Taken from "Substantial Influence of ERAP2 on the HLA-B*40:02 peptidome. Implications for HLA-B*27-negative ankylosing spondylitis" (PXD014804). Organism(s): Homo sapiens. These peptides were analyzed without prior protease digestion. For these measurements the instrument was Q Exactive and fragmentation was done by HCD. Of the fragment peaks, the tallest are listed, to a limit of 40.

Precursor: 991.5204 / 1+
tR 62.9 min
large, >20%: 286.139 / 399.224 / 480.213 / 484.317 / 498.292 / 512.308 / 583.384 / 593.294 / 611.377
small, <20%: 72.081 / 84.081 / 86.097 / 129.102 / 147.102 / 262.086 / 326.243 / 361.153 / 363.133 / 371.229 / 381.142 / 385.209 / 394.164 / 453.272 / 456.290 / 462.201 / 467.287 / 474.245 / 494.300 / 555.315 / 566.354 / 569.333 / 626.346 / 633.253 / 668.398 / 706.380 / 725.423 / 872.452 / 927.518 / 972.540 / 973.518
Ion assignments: y4 381.142, y5 480.213, y6 593.294, y7 706.380, b3 286.139, b4 399.224, b5 512.308, b6 611.377, b7 668.398, b8 725.423, b9 872.452, y4-H2O 363.133, y5-H2O 462.201, b5-H2O 494.300, a4 371.229, a6 583.384, prec-CH4SO 927.518, int GGM(ox) 262.086, int VIL 326.243, int VGGM(ox) 361.153, imm(V) 72.081, imm(L/I) 86.097
Match: GEVILVGGM(ox)T (0.90)
Mods: oxidation on M9; Calculated monoisotopic mass: 990.5056 Da; Explained intensity: 70%; Bond coverage: 7 of 9; Source protein: Stress-70 protein, mitochondrial (HSPA9, P38646); Precursor neutral mass: 990.513 Da